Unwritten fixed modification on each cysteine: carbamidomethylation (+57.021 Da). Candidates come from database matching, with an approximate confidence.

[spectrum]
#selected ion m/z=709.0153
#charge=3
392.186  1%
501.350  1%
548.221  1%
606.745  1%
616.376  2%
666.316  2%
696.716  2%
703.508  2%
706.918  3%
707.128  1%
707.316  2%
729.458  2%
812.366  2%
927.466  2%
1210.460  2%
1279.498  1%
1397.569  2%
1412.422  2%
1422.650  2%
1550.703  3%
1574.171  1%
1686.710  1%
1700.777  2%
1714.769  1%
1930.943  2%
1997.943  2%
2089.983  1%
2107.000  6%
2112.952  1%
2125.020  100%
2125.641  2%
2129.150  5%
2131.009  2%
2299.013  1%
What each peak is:
501.350 y4+
616.376 y5+
729.458 y6+
1930.943 y17+
548.221 b10++
1210.460 b11+
1279.498 b12-H2O+
2125.020 parent+
Candidates, best first:
* GHYTEGAELVDSVLDVVRK with a potassium ion in place of a proton (+37.956 Da) (unlocalised) (confidence 0.40)
Measured neutral mass: 2124.024 Da

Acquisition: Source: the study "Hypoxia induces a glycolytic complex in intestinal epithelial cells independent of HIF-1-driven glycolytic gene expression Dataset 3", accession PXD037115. Sampled organism(s): Homo sapiens. Sample conditions: strain: Caco-2; material: cells. Digestion of the proteins employed trypsin. The mass spectrometer used for acquisition was Q Exactive. Fragment peaks have been charge-reduced to 1+ wherever their charge could be determined.